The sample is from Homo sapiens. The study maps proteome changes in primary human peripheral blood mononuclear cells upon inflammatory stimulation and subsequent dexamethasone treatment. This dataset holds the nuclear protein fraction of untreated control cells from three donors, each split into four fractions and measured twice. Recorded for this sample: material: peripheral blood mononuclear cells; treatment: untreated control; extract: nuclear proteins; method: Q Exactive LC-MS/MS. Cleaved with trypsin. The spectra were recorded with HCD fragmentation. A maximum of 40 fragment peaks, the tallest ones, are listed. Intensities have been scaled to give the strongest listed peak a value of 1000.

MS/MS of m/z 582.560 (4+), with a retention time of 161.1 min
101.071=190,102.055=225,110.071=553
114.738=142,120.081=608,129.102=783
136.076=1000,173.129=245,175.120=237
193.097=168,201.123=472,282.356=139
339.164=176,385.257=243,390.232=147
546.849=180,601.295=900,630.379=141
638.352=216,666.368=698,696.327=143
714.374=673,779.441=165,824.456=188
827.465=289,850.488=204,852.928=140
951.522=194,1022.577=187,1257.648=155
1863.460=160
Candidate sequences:
- LRSEDLLEQGYATALSGHPLR selected as M+1 (90%)
Modifications: none | Formula: C101H164N30O33 | Calculated monoisotopic mass: 2325.2077 Da | Intensity explained: 66% | Bond coverage: 10 of 20 | Source protein: Stabilin-1 (STAB1, Q9NY15) | Measured neutral mass: 2326.211 Da (M+1 peak)
Peak annotations: 175.120 y1 | 385.257 y3 | 666.368 y6 | 779.441 y7 | 390.232 y7^2 | 850.488 y8 | 951.522 y9 | 1022.577 y10 | 601.295 b5 | 714.374 b6 | 827.465 b7 | 173.129 int(LS-CO) | 201.123 int(LS) | 101.071 imm Q | 102.055 imm E | 110.071 imm H | 136.076 imm Y